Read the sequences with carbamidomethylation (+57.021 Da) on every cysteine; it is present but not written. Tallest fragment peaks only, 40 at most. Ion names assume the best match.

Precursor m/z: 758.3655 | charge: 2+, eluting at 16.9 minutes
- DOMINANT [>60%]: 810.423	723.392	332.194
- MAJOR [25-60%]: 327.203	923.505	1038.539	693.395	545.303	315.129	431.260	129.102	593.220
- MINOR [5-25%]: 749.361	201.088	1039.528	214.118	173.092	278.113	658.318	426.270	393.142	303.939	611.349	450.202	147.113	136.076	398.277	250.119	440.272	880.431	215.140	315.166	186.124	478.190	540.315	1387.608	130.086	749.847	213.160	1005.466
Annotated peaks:
ion	m/z
y1	147.11
y3	440.27
y6	723.39
y7	810.42
y8	923.51
y9	1038.54
y11^2	658.32
b2	201.09
b3	315.13
b4	478.19
b5	593.22
y1-H2O	129.10
y1-NH3	130.09
a2	173.09
a4	450.20
p-H2O^2	749.36
p-NH3^2	749.85
NY-CO internal	250.12
NY internal	278.11
NYD internal	393.14
imm(Y)	136.08
Peptide call: AENYDISPADRHK
Probability: 0.99
Mods: none
Molecular formula: C64H98N20O23
Share of listed intensity explained: 57%
Backbone bonds with an ion: 8 of 12
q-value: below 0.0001
From protein: Ubiquitin-like modifier-activating enzyme 1 (Uba1, Q02053)
Organism: Mus musculus
Precursor neutral mass: 1514.716 Da
Residues whose order the peaks leave open: A1-E2, P8-D10, R11-H12

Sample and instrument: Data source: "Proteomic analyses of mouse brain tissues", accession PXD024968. Taxonomy: Mus musculus. Enzyme used for proteolysis: trypsin. MS/MS on Q Exactive HF, fragmentation by HCD.